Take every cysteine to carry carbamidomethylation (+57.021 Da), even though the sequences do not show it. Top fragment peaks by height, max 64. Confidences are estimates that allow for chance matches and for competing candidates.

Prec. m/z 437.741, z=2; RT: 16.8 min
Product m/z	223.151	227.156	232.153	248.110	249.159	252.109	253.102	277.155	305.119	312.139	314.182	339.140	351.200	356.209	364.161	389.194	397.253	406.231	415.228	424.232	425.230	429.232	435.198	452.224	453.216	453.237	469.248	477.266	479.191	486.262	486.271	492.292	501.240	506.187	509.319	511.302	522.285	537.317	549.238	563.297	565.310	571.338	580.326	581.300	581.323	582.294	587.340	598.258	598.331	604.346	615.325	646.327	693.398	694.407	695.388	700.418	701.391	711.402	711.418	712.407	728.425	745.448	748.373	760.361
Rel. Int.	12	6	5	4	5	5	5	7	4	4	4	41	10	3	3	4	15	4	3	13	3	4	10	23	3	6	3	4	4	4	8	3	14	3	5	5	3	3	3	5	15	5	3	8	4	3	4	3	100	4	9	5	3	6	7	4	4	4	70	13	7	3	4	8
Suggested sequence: YLSNHIK (strong, 95%)
Chemical formula: C40H63N11O11; Calculated mass: 873.4709 Da; Explained intensity: 51%; Backbone bonds with an ion: 4 of 6; Protein: Phosphoenolpyruvate carboxykinase [GTP] (pckG, A0ABY6HWC6); Taxon: Candidatus Lokiarchaeum; Order taken from the database: H5-K7
Matched peaks: 249.159 is a2; 277.155 is b2; 339.140 is internal SNH; 356.209 is y6++; 397.253 is y3; 429.232 is parent-NH3++; 452.224 is internal LSNH; 511.302 is y4; 580.326 is y5-H2O; 581.300 is y5-NH3; 598.258 is b5-NH3; 598.331 is y5; 693.398 is y6-H2O; 711.418 is y6

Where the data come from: The sample was taken from Candidatus Lokiarchaeum ossiferum. Sample conditions: material: formaldehyde-crosslinked cell lysate; treatment: IgG beads (control); extract: immunoprecipitation, on-bead digest. Digestion was done with trypsin. Instrument | timsTOF HT.